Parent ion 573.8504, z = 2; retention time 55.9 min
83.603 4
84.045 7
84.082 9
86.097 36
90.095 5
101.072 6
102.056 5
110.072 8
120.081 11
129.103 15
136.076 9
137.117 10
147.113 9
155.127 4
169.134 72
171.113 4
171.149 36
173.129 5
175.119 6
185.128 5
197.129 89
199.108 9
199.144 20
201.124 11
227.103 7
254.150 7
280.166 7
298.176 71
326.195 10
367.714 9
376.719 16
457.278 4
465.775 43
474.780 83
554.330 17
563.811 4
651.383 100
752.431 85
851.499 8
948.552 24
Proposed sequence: VVPVTPPPNVK
Posterior probability: 99%
Modified residues: none | Formula: C54H91N13O14 | Calculated mass: 1145.6808 Da | From protein: LD47413p (CG6316, Q8SZY9) | Protein's organism: Drosophila melanogaster | Observed mass: 1145.686 Da
Interpreted peaks:
m/z 84.082: immonium K-NH3
m/z 129.103: y1-H2O
m/z 147.113: y1
m/z 169.134: internal-VP-CO
m/z 171.113: internal-TP-CO
m/z 171.149: a2
m/z 173.129: internal-VT-CO
m/z 197.129: internal-VP
m/z 199.108: internal-TP
m/z 199.144: b2
m/z 201.124: internal-VT
m/z 280.166: internal-PVT-H2O
m/z 298.176: internal-PVT
m/z 326.195: y6++
m/z 367.714: y7-H2O++
m/z 376.719: y7++
m/z 457.278: y4
m/z 465.775: y9-H2O++
m/z 474.780: y9++
m/z 554.330: y5
m/z 651.383: y6
m/z 752.431: y7
m/z 851.499: y8
m/z 948.552: y9

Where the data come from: The sample originates from Drosophila melanogaster. Sample details: strain: S2R+; material: cells; silac mix: Hakai knockdown (heavy) vs lacZ control knockdown (light), forward. The protein sample was treated with trypsin for digestion. Instrument: Q Exactive Plus, HCD.